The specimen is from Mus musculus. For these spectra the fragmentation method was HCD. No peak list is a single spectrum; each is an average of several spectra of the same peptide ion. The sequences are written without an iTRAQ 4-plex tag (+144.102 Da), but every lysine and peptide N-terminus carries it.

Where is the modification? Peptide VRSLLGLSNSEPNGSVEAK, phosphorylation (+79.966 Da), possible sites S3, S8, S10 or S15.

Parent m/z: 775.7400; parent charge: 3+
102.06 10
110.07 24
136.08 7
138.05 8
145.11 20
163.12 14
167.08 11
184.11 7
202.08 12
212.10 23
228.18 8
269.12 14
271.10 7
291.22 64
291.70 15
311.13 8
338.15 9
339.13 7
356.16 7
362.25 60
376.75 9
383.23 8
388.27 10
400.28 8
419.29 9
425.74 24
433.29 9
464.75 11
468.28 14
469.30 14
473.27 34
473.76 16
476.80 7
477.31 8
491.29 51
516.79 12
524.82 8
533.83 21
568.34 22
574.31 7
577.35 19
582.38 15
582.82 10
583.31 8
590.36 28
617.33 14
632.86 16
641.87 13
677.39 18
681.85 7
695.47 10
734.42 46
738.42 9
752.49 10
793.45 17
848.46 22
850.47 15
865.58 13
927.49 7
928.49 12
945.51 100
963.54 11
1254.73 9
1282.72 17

Supporting ion data: b6^2 at 425.74, b5 at 793.45 and b6 at 850.47. Fit: S3, not S8. b6^2 at 425.74, b5 at 793.45 and b6 at 850.47: consistent with S3, not with S10. Fits S3, not S15: b6^2 at 425.74, y6 at 734.42 and y8 at 945.51. It is on S3, making the peptide VRS(+79.97)LLGLSNSEPNGSVEAK.

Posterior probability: 99%
Assignments: {"291.22": "y1", "362.25": "y2", "491.29": "y3", "590.36": "y4", "677.39": "y5", "734.42": "y6", "848.46": "y7", "945.51": "y8", "473.27": "y8^2", "400.28": "b2", "793.45": "b5", "850.47": "b6", "425.74": "b6^2", "963.54": "b7", "582.82": "b9^2", "927.49": "y8-H2O", "928.49": "y8-NH3", "464.75": "y8-NH3^2", "469.30": "b3-H3PO4", "582.38": "b4-H3PO4", "291.70": "b4-H3PO4^2", "695.47": "b5-H3PO4", "752.49": "b6-H3PO4", "376.75": "b6-H3PO4^2", "865.58": "b7-H3PO4", "433.29": "b7-H3PO4^2", "473.76": "b7-NH3^2", "476.80": "b8-H3PO4^2", "516.79": "b8-H2O^2", "533.83": "b9-H3PO4^2", "577.35": "b10-H3PO4^2", "617.33": "b10-H2O^2", "1282.72": "b11-H3PO4", "641.87": "b11-H3PO4^2", "184.11": "internal PN-CO", "202.08": "internal SN", "212.10": "internal PN", "269.12": "internal PNG", "356.16": "internal PNGS", "102.06": "imm. E", "145.11": "cleaved tag", "477.31": "b8-H3PO4^2 M+1"}